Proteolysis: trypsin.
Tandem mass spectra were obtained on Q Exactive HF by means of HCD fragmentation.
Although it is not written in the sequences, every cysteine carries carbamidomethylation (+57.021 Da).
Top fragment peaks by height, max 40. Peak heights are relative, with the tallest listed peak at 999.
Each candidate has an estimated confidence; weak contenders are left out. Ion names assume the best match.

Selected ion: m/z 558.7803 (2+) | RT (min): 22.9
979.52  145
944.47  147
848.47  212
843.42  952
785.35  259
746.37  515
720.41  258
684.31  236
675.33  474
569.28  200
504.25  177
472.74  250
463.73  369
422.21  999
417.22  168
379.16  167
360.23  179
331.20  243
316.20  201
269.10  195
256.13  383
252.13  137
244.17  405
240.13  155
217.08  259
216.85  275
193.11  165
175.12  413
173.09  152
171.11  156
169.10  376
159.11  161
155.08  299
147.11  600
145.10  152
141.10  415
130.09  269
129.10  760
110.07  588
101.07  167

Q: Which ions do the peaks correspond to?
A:
m/z 147.11: y1 +K
m/z 675.33: y7
m/z 746.37: y8 +A
m/z 843.42: y9 +P
m/z 422.21: y9++
m/z 944.47: y10 +T
m/z 472.74: y10++
m/z 173.09: b2 +AT
m/z 129.10: y1-H2O
m/z 130.09: y1-NH3
m/z 463.73: y10-H2O++
m/z 155.08: b2-H2O
m/z 256.13: b3-H2O
m/z 145.10: a2
m/z 141.10: PA-CO internal
m/z 169.10: PA internal
m/z 240.13: PAA internal

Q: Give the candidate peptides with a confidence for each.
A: ATTPAAEDAAAK, probability 99%

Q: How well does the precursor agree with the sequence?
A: Expected m/z 558.7802; deviation +0.2 ppm.

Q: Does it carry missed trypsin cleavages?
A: Zero.